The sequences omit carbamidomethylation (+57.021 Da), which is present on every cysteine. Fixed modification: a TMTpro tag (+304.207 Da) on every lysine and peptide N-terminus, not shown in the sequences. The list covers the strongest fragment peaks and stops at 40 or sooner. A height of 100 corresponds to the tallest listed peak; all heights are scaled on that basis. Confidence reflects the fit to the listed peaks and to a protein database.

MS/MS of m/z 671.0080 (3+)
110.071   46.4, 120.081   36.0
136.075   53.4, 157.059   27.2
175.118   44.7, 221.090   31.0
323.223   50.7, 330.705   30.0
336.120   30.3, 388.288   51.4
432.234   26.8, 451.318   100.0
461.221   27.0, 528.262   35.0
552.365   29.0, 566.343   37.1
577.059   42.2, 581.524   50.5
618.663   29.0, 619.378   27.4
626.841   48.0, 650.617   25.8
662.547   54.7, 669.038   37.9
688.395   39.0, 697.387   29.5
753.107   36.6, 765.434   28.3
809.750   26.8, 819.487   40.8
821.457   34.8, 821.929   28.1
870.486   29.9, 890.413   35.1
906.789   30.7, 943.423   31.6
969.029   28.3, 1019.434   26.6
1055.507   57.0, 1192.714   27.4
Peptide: SLNSLCYGDMDK [0.85] / something unlisted [0.15]
Modified residues: only the fixed ones
Explained intensity: 24%
Cleavages seen: 5 of 11
Source protein: Copine-3 (CPNE3, O75131)
Location: 197-208
Taxon: Homo sapiens
Peptide ends: one end was not made by the enzyme
Assignments: 136.075 Imm-Y | 336.120 YGD internal | 451.318 y1 | 566.343 y2 | 619.378 b3 | 688.395 b4-H2O | 697.387 y3 | 819.487 b5

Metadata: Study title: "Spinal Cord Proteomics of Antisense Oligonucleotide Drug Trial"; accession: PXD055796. The sample derives from Homo sapiens. Experimental condition: run type: fraction series; material: spinal cord tissue; extract: high-pH reversed-phase peptide fraction; fraction: 86. The digesting enzyme was trypsin. Note that the data were acquired on Orbitrap Astral with HCD fragmentation.